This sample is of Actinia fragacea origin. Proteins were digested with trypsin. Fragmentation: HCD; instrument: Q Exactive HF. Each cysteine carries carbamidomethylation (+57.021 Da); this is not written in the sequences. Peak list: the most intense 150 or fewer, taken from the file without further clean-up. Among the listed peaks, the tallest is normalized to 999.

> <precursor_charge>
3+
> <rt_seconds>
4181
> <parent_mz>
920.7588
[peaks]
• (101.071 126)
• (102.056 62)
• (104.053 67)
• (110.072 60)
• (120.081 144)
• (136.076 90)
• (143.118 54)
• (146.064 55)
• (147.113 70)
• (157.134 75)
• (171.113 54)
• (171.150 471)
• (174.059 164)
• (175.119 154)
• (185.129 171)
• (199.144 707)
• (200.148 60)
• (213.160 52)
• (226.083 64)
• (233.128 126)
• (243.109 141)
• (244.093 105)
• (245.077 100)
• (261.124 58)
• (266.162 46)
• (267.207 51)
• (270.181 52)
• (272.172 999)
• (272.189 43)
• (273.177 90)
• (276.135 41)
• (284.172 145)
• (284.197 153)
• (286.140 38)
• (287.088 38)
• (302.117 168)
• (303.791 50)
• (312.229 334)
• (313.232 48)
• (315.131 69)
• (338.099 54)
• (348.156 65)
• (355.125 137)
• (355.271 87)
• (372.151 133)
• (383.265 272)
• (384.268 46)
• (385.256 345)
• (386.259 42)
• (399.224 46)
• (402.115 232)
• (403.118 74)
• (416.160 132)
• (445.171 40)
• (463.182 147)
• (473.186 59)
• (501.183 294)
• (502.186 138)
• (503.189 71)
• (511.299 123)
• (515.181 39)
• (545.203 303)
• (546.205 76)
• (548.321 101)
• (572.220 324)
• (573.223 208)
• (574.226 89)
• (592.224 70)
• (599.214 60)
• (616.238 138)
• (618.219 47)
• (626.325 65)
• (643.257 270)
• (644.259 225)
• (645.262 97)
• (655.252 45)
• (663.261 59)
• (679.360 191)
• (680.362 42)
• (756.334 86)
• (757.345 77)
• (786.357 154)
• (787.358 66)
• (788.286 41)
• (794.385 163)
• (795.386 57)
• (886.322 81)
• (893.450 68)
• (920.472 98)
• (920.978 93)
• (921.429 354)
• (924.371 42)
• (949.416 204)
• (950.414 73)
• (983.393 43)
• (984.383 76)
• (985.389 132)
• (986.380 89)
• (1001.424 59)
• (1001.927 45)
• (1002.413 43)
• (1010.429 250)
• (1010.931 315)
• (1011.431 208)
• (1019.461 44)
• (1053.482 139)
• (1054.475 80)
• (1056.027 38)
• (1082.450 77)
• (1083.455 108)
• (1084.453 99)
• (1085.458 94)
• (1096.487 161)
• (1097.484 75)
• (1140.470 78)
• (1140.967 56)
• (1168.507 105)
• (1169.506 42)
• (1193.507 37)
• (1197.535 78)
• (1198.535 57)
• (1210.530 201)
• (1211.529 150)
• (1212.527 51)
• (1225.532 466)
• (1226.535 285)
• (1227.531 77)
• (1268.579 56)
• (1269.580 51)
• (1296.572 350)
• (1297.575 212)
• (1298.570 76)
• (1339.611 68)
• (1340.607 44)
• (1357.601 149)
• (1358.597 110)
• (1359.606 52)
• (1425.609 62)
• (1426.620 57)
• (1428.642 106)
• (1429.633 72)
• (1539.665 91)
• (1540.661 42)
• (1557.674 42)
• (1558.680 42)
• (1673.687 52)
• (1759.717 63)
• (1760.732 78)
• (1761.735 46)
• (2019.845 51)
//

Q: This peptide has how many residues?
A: A total of 24 residues.

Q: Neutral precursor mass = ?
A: Mass (neutral) 2759.255 Da, computed as (m/z − 1.00728) × 3.

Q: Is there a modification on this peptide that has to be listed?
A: No modification to report.

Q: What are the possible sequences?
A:
- VVLAVDGSPYSDEAFNFYCDNLHK - 0.99

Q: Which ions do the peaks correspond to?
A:
* 102.056 = imm. E
* 110.072 = imm. H
* 120.081 = imm. F
* 136.076 = imm. Y
* 147.113 = y1
* 171.150 = a2
* 199.144 = b2
* 200.148 = b2 iso1
* 266.162 = y2-H2O
* 284.172 = y2
* 284.197 = internal-VLA
* 286.140 = internal-AVD
* 312.229 = b3
* 313.232 = b3 iso1
* 348.156 = internal-SPY
* 355.271 = a4
* 383.265 = b4
* 384.268 = b4 iso1
* 399.224 = internal-LAVD
* 463.182 = internal-PYSD
* 503.189 = internal-CDNL
* 511.299 = y4
* 592.224 = internal-PYSDE
* 626.325 = y5
* 663.261 = internal-PYSDEA
* 786.357 = y6
* 787.358 = y6 iso1
* 949.416 = y7
* 950.414 = y7 iso1
* 1001.424 = y16-H2O++
* 1001.927 = y16-H2O++ iso1
* 1010.429 = y16++
* 1010.931 = y16++ iso1
* 1011.431 = y16++ iso2
* 1082.450 = y18++
* 1096.487 = y8
* 1097.484 = y8 iso1
* 1193.507 = y9-NH3
* 1210.530 = y9
* 1211.529 = y9 iso1
* 1212.527 = y9 iso2
* 1357.601 = y10
* 1358.597 = y10 iso1
* 1359.606 = y10 iso2
* 1428.642 = y11
* 1429.633 = y11 iso1
* 1539.665 = y12-H2O
* 1540.661 = y12-H2O iso1
* 1557.674 = y12
* 1558.680 = y12 iso1
* 2019.845 = y16